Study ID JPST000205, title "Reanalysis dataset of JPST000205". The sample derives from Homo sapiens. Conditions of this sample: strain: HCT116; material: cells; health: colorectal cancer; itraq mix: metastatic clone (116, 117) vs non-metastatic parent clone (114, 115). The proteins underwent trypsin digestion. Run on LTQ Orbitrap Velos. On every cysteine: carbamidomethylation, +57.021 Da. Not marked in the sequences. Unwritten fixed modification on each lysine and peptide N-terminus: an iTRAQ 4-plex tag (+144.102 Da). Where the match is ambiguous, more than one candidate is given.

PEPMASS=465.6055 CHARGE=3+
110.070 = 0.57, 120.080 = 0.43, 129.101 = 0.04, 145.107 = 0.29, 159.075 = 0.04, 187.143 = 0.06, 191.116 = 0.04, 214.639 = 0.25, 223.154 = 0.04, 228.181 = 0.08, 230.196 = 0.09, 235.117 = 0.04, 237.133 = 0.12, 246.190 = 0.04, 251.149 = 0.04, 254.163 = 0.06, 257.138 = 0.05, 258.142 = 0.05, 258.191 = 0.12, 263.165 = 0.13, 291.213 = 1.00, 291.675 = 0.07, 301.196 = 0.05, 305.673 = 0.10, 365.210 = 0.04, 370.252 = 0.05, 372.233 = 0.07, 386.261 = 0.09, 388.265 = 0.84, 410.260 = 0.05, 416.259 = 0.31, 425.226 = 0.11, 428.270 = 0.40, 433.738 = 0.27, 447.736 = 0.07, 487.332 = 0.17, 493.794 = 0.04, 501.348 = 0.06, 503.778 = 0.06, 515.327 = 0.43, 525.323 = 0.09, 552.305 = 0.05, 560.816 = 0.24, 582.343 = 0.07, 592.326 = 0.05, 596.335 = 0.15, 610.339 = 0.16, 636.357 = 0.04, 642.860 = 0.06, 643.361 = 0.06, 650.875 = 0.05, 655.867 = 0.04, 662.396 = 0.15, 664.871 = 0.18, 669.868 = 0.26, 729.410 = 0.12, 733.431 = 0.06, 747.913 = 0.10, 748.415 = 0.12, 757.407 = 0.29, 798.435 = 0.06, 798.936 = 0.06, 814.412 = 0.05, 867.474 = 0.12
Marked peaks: 291.213 -> y1 +K, 388.265 -> y2 +P, 501.348 -> y3 +I, 258.191 -> b1 +L, 610.339 -> b4 +HTN, 305.673 -> b4^2, 757.407 -> b5 +F, 447.736 -> b6^2 +H, 370.252 -> y2-H2O, 592.326 -> b4-H2O, 230.196 -> a1, 582.343 -> a4, 729.410 -> a5, 110.070 -> Imm-H, 120.080 -> Imm-F, 145.107 -> tag ion
First choice: LHTNFHIPK
Posterior probability: 0.90
Close rivals: -
Modifications: only the fixed ones
Theoretical neutral mass: 1393.8074 Da
Precursor error: -9.1 ppm
Bonds covered: 6 of 8
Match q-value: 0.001
From protein: Tyrosine-protein kinase BAZ1B (BAZ1B, Q9UIG0)
Taxon: Homo sapiens